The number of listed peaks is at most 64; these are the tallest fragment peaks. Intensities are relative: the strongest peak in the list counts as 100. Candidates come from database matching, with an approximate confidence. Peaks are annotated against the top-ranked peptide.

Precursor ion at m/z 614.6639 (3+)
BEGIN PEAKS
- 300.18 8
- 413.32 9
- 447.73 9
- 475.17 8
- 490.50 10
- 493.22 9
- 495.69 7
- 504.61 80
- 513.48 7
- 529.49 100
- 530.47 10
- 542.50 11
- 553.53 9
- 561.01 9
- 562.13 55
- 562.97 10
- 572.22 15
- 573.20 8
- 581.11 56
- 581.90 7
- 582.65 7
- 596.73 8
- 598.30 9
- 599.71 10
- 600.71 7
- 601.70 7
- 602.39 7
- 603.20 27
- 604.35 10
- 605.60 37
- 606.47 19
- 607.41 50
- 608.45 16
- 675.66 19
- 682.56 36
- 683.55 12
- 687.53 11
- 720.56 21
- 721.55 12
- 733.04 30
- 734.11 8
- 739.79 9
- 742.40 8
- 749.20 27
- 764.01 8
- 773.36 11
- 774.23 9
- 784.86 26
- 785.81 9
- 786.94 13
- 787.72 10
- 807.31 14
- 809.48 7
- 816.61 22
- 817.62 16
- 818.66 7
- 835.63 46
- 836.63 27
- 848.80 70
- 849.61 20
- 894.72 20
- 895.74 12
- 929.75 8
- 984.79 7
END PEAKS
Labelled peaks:
493.22 → y(4)
607.41 → y(5) +N
720.56 → y(6) +I
835.63 → y(7) +D
475.17 → y(8)++ +L
581.11 → y(10)++ +PD
786.94 → y(14)++
682.56 → b(6)
894.72 → b(8) +PD
504.61 → b(9)++ +L
562.13 → b(10)++ +D
675.66 → b(12)++ +IN
749.20 → b(13)++ +F
784.86 → b(14)++ +A
848.80 → b(15)++ +Q
608.45 → y(5) isotope
683.55 → b(6) isotope
721.55 → y(6) isotope
836.63 → y(7) isotope
895.74 → b(8) isotope
Sequence: LRPSLDPDLDINFAQK
Assignment confidence: 0.99
Close rivals: none close
Molecular formula: C82H132N22O26 | Precursor mass error: +0.8 ppm | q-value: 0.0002 | Neutral mass: 1840.970 Da

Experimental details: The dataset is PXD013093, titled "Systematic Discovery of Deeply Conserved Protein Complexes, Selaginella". The sample derives from Selaginella moellendorffii. The sample: run type: fraction series; material: green tissue; extract: native protein extract, size exclusion chromatography; fraction: SEC fraction 06. Protease used: trypsin. What were the spectra measured on? Orbitrap Fusion Lumos. Fragments were measured at unit resolution, so match them within 0.5 m/z.